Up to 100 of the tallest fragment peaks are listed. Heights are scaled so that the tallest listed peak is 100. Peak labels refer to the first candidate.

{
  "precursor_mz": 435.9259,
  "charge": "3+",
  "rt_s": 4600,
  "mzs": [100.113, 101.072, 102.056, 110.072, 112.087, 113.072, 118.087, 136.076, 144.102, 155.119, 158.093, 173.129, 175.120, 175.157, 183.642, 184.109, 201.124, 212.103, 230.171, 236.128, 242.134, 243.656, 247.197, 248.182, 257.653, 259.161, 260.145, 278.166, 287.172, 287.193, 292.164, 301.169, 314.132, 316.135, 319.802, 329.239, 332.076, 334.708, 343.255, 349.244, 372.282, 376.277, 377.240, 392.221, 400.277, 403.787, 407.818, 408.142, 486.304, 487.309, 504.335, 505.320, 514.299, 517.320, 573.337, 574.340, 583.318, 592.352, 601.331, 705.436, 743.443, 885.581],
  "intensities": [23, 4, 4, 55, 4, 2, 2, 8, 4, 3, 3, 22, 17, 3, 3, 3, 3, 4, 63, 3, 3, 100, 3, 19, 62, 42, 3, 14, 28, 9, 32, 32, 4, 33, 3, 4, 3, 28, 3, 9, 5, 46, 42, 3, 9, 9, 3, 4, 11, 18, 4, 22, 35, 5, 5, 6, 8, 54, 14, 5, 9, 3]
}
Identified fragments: y(1) +K[TMT6plex] = 376.277 | y(2) +E = 505.320 | y(3) +S = 592.352 | y(4) +L = 705.436 | b(1) +[TMT6plex]-F = 377.240 | b(2) +H = 514.299 | b(2)²⁺ = 257.653 | b(3) +S = 601.331 | b(3)²⁺ = 301.169 | y(2)-H2O = 487.309 | y(3)-H2O = 574.340 | b(3)-H2O = 583.318 | b(3)-H2O²⁺ = 292.164 | b(5)-H2O²⁺ = 392.221 | a(1) = 349.244 | a(2) = 486.304 | a(3) = 573.337 | internal SL-CO = 173.129 | internal SL = 201.124 | imm(E) = 102.056 | imm(H) = 110.072 | cleaved tag = 230.171
Candidate peptides:
1. [TMT6plex]-FHSLSEK[TMT6plex], confident, 99%
Formula: C54[13C]8H98N12[15N]2O16
Matched intensity: 56%
Bond coverage: 6 of 6
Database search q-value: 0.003
Precursor neutral mass: 1304.756 Da
Specificity: one end was not made by the enzyme
Residues the ladder does not order: none

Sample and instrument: For digestion, trypsin was used. Instrument used: Q Exactive HF.